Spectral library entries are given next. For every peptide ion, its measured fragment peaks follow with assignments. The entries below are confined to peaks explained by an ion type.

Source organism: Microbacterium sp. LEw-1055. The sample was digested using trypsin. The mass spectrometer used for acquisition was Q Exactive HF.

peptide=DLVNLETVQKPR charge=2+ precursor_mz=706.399
175.12	13	y1
201.12	100	a2
228.14	12	internal NL
229.12	98	b2
272.17	20	y2
328.19	18	b3
728.44	18	y6
857.48	42	y7
970.57	15	y8
1084.61	22	y9
Estimated confidence: 0.99

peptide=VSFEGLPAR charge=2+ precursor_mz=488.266
70.07	18	immonium P
72.08	75	immonium V
84.04	2	immonium E-H2O
86.10	61	immonium L/I
102.05	3	immonium E
112.09	3	immonium R-NH3
120.08	100	immonium F
158.09	2	y1-NH3
159.11	23	a2
169.10	4	b2-H2O
175.12	30	y1
187.11	11	b2
207.11	23	internal SF-CO
235.11	8	internal SF
249.12	16	internal FE-CO
277.12	7	internal FE
316.16	6	b3-H2O
326.18	20	y3-NH3
334.14	6	internal FEG
343.21	21	y3
456.29	3	y4
513.31	44	y5
642.36	15	y6
789.42	9	y7
876.46	8	y8
Estimated confidence: 0.99

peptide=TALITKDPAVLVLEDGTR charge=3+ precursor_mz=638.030
145.10	56	a2
158.09	22	y1-NH3
169.10	19	internal PA
173.09	50	b2
175.12	55	y1
185.17	51	internal VL-CO
213.16	27	internal VL
230.15	10	internal TK
244.13	6	internal KD
268.17	9	b3-H2O
286.18	31	b3
333.19	100	y3
448.22	27	y4
559.25	7	y5-H2O
577.26	47	y5
690.34	82	y6
725.42	20	b7-H2O
743.43	18	b7
789.41	49	y7
902.49	21	y8
911.52	24	b9
1010.58	24	b10
1123.67	8	b11
Estimated confidence: 0.99